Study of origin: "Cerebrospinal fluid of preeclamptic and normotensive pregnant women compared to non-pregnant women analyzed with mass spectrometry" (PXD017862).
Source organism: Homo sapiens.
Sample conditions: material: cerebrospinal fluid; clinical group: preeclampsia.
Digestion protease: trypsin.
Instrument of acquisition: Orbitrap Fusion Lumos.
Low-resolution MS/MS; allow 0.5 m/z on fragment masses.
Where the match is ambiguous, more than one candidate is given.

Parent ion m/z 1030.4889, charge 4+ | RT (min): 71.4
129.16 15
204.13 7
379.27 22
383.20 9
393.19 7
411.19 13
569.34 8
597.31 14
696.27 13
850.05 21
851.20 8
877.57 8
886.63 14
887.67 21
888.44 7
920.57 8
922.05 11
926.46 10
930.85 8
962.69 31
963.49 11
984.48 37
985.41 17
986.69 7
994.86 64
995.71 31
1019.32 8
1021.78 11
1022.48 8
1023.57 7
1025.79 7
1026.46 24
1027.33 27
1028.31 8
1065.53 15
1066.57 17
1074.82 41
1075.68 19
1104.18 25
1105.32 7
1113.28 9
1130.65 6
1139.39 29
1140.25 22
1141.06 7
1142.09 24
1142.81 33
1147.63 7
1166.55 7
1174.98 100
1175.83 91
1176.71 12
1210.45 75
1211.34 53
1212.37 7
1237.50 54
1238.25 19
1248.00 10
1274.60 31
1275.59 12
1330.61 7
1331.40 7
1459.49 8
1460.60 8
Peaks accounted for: 379.27 y3 +GFR; 1166.55 y10; 994.86 y18++; 1074.82 y19++ +C[+57.0215]; 1139.39 y20++ +E; 1210.45 y22++ +AA; 1274.60 y23++ +K; 850.05 y23+++; 887.67 y24+++ +I; 930.85 y25+++ +E; 411.19 b4; 597.31 b5 +W; 696.27 b6 +V; 926.46 b8 +DD; 1459.49 b12; 886.63 b15++ +IKA; 922.05 b16++ +A; 1066.57 b18++ +EC[+57.0215]; 920.57 b24+++; 393.19 b4-H2O; 383.20 a4; 569.34 a5; 1065.53 y28+++ or y19-H2O++; 1174.98 y21++ or y31+++; 1460.60 b12 isotope
Call: GESHWVDDDC[+57.0215]EEIKAAEC[+57.0215]PAGFVRPPLIIFSVDGFR, probability 0.99
PTMs: carbamidomethylation on C10 and carbamidomethylation on C18
Monoisotopic mass: 4117.9302 Da
Error: -0.9 ppm
Protein: Autotaxin (ENPP2, Q13822)
Location: 140-175
Species: Homo sapiens
Measured neutral mass: 4117.926 Da
Order not fixed by the main ion series: G1-H4, D9-E11, P19-R24, L27-D33, G34-R36